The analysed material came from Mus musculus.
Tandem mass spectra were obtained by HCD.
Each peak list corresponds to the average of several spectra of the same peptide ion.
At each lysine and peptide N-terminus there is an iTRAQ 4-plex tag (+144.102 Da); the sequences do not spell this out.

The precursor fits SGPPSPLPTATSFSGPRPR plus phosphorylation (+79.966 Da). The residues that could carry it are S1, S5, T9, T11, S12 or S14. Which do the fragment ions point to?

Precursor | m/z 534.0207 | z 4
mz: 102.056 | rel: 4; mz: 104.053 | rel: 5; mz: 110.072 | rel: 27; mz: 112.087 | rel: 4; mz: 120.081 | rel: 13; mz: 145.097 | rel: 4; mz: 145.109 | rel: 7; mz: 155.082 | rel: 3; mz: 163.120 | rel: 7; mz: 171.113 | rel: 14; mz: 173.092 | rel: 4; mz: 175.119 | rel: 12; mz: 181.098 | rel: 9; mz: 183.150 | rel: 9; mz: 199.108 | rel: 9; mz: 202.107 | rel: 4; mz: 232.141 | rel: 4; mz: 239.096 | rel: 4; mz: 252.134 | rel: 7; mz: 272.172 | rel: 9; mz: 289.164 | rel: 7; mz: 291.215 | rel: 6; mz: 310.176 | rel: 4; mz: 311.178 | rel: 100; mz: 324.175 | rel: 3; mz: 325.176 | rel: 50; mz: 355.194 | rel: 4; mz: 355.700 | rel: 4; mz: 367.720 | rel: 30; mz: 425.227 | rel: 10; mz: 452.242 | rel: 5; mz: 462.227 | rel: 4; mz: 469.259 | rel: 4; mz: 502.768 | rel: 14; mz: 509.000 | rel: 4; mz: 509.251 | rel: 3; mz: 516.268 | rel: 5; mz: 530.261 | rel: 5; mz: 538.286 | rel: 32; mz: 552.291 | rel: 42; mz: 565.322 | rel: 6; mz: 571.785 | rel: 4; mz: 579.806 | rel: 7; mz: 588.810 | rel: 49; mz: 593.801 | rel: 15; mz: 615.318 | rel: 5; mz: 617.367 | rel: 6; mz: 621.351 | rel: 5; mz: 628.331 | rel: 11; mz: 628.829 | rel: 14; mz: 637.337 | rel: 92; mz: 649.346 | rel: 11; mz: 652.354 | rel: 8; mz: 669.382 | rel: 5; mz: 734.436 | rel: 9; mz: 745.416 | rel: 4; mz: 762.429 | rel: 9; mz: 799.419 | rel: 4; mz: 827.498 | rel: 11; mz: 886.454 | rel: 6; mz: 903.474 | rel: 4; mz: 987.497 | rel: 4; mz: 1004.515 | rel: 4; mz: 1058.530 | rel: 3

The site is S5: SGPPS[Phospho]PLPTATSFSGPRPR. The observation of b1 at 232.141 and b2 at 289.164 is consistent with S5 and inconsistent with S1. The observation of y12^3 at 425.227, y11^2 at 588.810 and y12^2 at 637.337 is consistent with S5 and inconsistent with T9. A fit to y10^2 at 538.286, y11^2 at 588.810 and y12^2 at 637.337 is obtained with S5 and not with T11.

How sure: 99%
Peak identities:
- immonium R-NH3, 112.087
- immonium F, 120.081
- internal-TA-CO, 145.097
- cleaved tag, 145.109
- internal-GP, 155.082
- internal-PT-CO, 171.113
- internal-TA, 173.092
- y1, 175.119
- internal-PT-H2O, 181.098
- internal-PT, 199.108
- b1, 232.141
- internal-GPP, 252.134
- y2, 272.172
- b2, 289.164
- internal-GPR, 311.178
- y12^3, 425.227
- y8^2, 452.242
- y9^2, 502.768
- y10^2, 538.286
- b5-H3PO4, 552.291
- y5-NH3, 565.322
- y11-H2O^2, 579.806
- y11^2, 588.810
- y12-H2O^2, 628.331
- y12-NH3^2, 628.829
- y12^2, 637.337
- b6-H3PO4, 649.346
- y6-NH3, 652.354
- y6, 669.382
- b7-H3PO4, 762.429
- y7-NH3, 799.419
- y8-NH3, 886.454
- y8, 903.474
- y9-NH3, 987.497